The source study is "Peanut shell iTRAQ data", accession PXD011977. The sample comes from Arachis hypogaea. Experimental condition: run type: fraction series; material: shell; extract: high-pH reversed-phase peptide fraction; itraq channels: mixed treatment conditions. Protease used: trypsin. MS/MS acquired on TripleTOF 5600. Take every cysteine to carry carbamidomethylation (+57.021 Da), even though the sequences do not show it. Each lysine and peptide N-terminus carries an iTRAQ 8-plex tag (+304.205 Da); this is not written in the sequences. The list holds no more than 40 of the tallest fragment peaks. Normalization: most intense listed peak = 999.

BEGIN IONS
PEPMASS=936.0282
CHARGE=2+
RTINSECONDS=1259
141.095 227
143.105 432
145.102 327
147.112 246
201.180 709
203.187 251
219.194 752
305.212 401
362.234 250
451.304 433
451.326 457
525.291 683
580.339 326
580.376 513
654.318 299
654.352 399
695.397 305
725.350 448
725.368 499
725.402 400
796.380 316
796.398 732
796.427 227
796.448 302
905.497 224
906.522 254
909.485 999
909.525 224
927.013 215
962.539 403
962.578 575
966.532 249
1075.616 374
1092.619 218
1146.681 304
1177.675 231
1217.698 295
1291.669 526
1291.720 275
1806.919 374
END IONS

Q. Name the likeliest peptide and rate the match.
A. GYEAALGPIDEK (0.99)

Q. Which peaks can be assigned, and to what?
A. 305.21 is tag ion, 362.23 is b1, 451.33 is y1, 525.29 is b2, 654.35 is b3, 695.40 is y3, 725.37 is b4, 796.43 is b5, 909.49 is b6, 927.01 is p-H2O 2+, 962.54 is y6, 966.53 is b7, 1075.62 is y7, 1146.68 is y8, 1217.70 is y9, 1291.67 is b10

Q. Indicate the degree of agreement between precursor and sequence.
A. Calculated m/z: 936.0222; error: +6.5 ppm.

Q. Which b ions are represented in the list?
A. b1, b2, b3, b4, b5, b6, b7 and b10.